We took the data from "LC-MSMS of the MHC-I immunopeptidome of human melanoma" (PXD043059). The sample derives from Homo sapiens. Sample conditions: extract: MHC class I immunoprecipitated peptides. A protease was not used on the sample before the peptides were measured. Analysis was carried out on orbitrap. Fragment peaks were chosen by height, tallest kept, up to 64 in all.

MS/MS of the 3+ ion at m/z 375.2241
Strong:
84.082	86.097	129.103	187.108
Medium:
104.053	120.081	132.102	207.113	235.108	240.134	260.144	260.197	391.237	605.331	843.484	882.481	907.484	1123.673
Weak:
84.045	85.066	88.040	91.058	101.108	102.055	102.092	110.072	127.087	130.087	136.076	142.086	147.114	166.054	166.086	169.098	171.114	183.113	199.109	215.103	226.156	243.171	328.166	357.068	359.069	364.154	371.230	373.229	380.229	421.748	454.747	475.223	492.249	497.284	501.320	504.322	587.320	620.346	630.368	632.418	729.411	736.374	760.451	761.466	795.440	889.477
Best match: KSFEKLMKI
Certainty: 0.55
Not ruled out: SFEKLMKIK (prob. 0.45)
Peak identities, assuming the first: 84.045 = immonium E-H2O; 84.082 = immonium K-NH3; 86.097 = immonium L/I; 101.108 = a1; 102.055 = immonium E; 104.053 = immonium M; 120.081 = immonium F; 132.102 = y1; 199.109 = b2-NH3; 243.171 = y2-NH3; 260.197 = y2; 364.154 = int SFE; 371.230 = int EKL; 373.229 = y3-H2O; 391.237 = y3; 475.223 = b4-NH3; 492.249 = b4; 501.320 = int KLMK; 504.322 = y4; 620.346 = b5; 632.418 = y5; 761.466 = y6